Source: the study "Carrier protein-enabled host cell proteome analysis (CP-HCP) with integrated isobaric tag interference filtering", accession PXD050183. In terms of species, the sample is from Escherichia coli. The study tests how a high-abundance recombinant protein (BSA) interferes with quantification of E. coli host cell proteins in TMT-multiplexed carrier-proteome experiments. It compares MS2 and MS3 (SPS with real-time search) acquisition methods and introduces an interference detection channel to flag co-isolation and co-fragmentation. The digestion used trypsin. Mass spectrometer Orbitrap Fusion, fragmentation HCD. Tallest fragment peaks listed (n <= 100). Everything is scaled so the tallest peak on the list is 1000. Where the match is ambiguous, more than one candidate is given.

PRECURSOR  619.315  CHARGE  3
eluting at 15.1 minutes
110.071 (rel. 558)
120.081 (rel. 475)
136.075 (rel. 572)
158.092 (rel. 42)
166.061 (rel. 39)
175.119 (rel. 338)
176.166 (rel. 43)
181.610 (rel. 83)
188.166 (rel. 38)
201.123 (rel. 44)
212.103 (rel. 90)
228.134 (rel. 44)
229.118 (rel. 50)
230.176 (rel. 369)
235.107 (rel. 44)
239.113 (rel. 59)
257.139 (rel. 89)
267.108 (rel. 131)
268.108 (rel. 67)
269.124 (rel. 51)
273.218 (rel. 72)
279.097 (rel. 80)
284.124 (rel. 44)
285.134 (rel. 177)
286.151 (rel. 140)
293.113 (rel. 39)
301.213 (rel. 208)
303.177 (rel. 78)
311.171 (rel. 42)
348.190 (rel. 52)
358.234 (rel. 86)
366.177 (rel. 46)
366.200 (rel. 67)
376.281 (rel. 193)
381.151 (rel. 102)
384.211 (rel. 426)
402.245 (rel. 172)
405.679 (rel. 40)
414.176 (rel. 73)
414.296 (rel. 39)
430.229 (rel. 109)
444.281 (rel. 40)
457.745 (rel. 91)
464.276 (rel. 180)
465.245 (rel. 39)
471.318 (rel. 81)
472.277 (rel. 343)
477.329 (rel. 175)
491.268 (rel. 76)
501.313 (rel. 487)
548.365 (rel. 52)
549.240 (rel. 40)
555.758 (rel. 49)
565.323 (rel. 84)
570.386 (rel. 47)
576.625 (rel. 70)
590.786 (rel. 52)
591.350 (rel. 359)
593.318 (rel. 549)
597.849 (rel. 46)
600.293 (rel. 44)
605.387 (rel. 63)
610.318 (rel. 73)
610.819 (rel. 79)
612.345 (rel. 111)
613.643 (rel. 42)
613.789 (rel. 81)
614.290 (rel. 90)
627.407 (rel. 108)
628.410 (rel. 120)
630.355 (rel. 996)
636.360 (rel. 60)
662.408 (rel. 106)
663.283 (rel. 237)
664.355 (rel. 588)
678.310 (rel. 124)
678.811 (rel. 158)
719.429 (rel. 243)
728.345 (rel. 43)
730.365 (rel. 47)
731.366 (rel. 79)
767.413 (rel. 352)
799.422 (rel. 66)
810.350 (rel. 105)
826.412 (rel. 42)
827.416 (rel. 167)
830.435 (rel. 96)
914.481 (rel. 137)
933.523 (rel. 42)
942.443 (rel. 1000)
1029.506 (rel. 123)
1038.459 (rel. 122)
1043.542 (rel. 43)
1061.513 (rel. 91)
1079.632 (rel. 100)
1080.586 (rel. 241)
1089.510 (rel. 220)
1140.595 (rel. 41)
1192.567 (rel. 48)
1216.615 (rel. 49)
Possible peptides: {"[TMT6plex]-AYEAYDFHEVVQR": "99%"}
Chemical formula: C82[13C]4H123N20[15N]O25
Calculated mass: 1854.9104 Da
Backbone bonds with an ion: 12 of 12
Taxon: Escherichia coli
Order taken from the database: none
Peak annotations: 175.12 (y1), 303.18 (y2), 402.25 (y3), 501.31 (y4), 630.36 (y5), 767.41 (y6), 384.21 (y6++), 914.48 (y7), 457.75 (y7++), 1029.51 (y8), 1192.57 (y9), 301.21 (b1), 464.28 (b2), 593.32 (b3), 664.36 (b4), 827.42 (b5), 942.44 (b6), 1089.51 (b7), 613.79 (b8++), 678.31 (b9++), 158.09 (y1-NH3), 286.15 (y2-NH3), 612.35 (y5-H2O), 565.32 (a3), 799.42 (a5), 1061.51 (a7), 613.64 (precursor-NH3+++), 201.12 (int(EV-CO)), 228.13 (int(VQ)), 229.12 (int(EV)), 235.11 (int(AY)), 239.11 (int(HE-CO)), 257.14 (int(FH-CO)), 267.11 (int(HE)), 279.10 (int(YD)), 285.13 (int(FH)), 293.11 (int(YE)), 366.18 (int(HEV)), 414.18 (int(FHE)), 465.25 (int(HEVV)), 110.07 (immonium H), 120.08 (immonium F), 136.08 (immonium Y), 614.29 (b8++ iso1), 678.81 (b9++ iso1)